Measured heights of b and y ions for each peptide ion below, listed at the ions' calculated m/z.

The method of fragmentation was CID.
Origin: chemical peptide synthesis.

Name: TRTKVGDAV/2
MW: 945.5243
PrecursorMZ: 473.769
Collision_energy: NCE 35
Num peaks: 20
189.123 15 y2
244.153 4 b4++
258.156 10 b2
293.687 4 b5++
304.150 1 y3
322.198 5 b6++
345.195 2 y7++
359.204 12 b3
361.172 15 y4
379.711 100 b7++
415.230 54 b8++
423.246 5 y8++
460.240 8 y5
487.299 18 b4
586.367 25 b5
588.335 3 y6
643.389 17 b6
689.383 14 y7
758.416 26 b7
829.453 5 b8

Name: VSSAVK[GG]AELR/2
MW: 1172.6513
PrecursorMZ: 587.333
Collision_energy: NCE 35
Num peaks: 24
175.119 8 y1
187.108 5 b2
274.140 2 b3
288.203 45 y2
345.177 21 b4
365.714 3 y5++
415.248 20 y6++
417.246 41 y3
443.735 4 b8++
444.245 30 b5
450.767 22 y7++
488.283 81 y4
494.283 100 y8++
500.277 8 b9++
537.799 34 y9++
686.383 37 b6
730.421 95 y5
757.420 20 b7
829.489 51 y6
886.463 23 b8
900.526 30 y7
987.558 12 y8
999.547 22 b9
1074.590 2 y9

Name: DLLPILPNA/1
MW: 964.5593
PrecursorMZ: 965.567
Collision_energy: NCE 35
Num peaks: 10
301.151 6 y3
342.202 2 b3
414.235 6 y4
439.255 13 b4
552.339 17 b5
624.372 52 y6
665.423 100 b6
737.456 8 y7
762.476 2 b7
876.519 4 b8

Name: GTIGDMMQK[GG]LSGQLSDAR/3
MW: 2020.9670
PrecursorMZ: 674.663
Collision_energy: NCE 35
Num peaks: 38
246.156 25 y2
272.160 2 b3
329.182 2 b4
345.182 2 y6++
361.183 11 y3
373.693 3 y7++
417.209 7 y8++
444.209 7 b5
448.215 43 y4
473.751 8 y9++
538.747 9 b9++
561.299 31 y5
575.249 9 b6
594.820 39 y10++
595.289 30 b10++
638.805 34 b11++
658.849 15 y11++
689.358 15 y6
706.290 8 b7
724.370 21 y12++
731.345 14 b13++
746.379 54 y7
787.887 35 b14++
789.890 19 y13++
831.403 12 b15++
833.411 58 y8
834.348 33 b8
847.403 14 y14++
875.914 100 y15++
888.916 25 b16++
924.435 3 b17++
932.456 14 y16++
946.495 8 y9
982.980 2 y17++
1076.486 6 b9
1189.570 6 b10
1276.602 2 b11
1333.624 2 b12

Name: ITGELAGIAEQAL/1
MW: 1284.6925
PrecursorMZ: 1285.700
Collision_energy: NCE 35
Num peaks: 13
531.277 1 y5
585.324 1 b6
642.346 14 b7
644.361 1 y6
701.383 8 y7
755.430 31 b8
772.420 9 y8
826.467 18 b9
885.504 6 y9
955.509 23 b10
1071.568 8 y11
1083.568 50 b11
1154.605 100 b12

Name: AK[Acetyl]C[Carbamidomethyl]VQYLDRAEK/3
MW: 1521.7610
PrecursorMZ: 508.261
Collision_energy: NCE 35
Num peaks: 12
242.150 9 b2
252.150 2 y4++
402.181 3 b3
447.738 2 y7++
503.294 2 y4
561.301 10 y9++
618.321 1 y5
641.316 100 y10++
688.835 1 b11++
726.369 6 y11++
731.405 1 y6
894.468 1 y7

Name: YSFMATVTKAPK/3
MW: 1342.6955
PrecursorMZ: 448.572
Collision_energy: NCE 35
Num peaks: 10
251.103 13 b2
315.203 1 y3
372.734 1 y7++
408.253 4 y8++
473.773 8 y9++
544.345 2 y5
547.307 100 y10++
550.776 6 b10++
590.823 22 y11++
815.499 1 y8

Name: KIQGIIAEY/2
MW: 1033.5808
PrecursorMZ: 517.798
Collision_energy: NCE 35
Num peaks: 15
182.081 30 y1
242.186 2 b2
311.124 12 y2
362.739 2 b7++
370.245 14 b3
382.161 21 y3
427.266 27 b4
495.245 88 y4
540.350 100 b5
653.434 38 b6
665.350 14 y6
724.472 30 b7
793.409 4 y7
853.514 85 b8
906.493 1 y8

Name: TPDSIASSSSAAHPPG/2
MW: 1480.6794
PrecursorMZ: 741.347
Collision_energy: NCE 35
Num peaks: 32
270.145 38 y3
314.135 6 b3
401.167 9 b4
407.204 11 y4
478.241 11 y5
484.725 3 y11++
514.251 14 b5
541.267 5 y12++
549.278 19 y6
584.783 2 y13++
585.288 13 b6
606.778 10 b13++
636.310 21 y7
642.297 3 y14++
655.305 9 b14++
672.320 6 b7
690.823 10 y15++
703.831 13 b15++
723.342 55 y8
759.352 2 b8
810.374 32 y9
846.384 3 b9
897.406 64 y10
933.416 3 b10
968.443 100 y11
1004.453 4 b11
1075.490 12 b12
1081.527 11 y12
1168.559 9 y13
1212.549 66 b13
1283.586 4 y14
1309.602 11 b14

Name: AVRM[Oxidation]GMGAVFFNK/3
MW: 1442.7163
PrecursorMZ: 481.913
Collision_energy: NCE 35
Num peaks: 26
147.113 2 y1
171.113 3 b2
261.156 5 y2
278.150 9 y4++
327.214 19 b3
331.659 14 b6++
360.170 14 b7++
391.713 17 y7++
395.689 91 b8++
408.224 25 y3
445.223 47 b9++
518.757 12 b10++
531.271 1 b5
555.293 99 y4
559.262 5 y10++
592.291 7 b11++
637.313 67 y11++
649.313 11 b12++
654.361 100 y5
662.311 8 b6
686.847 5 y12++
719.333 8 b7
725.398 5 y6
782.420 16 y7
790.370 32 b8
889.438 7 b9

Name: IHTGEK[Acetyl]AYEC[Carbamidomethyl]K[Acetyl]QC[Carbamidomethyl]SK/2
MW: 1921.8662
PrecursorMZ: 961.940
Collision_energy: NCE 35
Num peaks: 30
352.198 12 b3
394.175 16 y3
522.234 12 y4
538.262 10 b5
692.340 20 y5
693.313 5 y10++
701.327 1 b11++
708.367 33 b6
765.356 5 b12++
779.405 42 b7
786.345 2 y12++
836.869 45 y13++
845.372 6 b13++
852.370 69 y6
888.888 8 b14++
905.398 52 y14++
942.468 46 b8
981.413 57 y7
1071.510 51 b9
1144.476 100 y8
1215.513 82 y9
1231.541 17 b10
1385.619 49 y10
1401.647 28 b11
1514.661 8 y11
1529.705 27 b12
1571.683 91 y12
1672.731 93 y13
1689.736 5 b13
1776.768 1 b14